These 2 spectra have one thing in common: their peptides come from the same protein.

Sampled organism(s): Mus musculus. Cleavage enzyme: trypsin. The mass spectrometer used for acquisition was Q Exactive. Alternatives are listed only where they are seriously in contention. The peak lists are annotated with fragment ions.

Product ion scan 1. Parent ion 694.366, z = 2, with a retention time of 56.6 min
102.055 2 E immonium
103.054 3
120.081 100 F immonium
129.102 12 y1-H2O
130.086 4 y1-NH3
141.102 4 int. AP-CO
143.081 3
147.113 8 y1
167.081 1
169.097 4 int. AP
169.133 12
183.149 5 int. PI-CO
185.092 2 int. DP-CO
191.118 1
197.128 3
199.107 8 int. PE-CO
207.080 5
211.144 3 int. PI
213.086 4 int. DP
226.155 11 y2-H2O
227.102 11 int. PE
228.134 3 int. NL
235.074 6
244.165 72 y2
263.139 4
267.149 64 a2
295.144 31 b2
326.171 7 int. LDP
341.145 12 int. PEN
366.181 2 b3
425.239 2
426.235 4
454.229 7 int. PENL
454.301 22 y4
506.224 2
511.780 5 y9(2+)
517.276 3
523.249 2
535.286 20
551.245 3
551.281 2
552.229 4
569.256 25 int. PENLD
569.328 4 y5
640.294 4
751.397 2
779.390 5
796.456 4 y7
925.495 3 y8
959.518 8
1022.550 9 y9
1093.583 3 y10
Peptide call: FFAPENLDPIPK, 99%

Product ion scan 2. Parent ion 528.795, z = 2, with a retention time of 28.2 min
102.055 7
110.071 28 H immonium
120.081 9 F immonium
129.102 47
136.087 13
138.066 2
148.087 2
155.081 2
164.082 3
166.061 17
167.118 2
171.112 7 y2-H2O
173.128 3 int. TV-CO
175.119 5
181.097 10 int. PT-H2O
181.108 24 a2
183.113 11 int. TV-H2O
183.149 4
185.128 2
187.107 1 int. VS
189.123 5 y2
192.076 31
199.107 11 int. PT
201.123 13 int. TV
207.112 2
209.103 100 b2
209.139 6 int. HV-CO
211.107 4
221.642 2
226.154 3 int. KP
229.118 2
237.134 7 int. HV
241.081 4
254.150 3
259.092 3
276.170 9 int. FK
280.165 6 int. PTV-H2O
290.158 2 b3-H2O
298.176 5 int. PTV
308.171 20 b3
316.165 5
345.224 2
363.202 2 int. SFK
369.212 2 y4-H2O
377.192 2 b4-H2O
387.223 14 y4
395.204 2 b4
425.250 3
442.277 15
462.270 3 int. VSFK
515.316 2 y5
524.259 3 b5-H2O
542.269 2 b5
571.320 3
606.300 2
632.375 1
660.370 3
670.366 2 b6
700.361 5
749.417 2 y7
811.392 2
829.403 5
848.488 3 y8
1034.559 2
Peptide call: AHVSFKPTVA, 99%

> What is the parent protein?
Inter-alpha-trypsin inhibitor heavy chain H2 (Itih2, Q61703).

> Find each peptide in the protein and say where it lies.
AHVSFKPTVA (247-256), FFAPENLDPIPK (298-309).

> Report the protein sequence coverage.
22 of 946 residues; coverage 2%.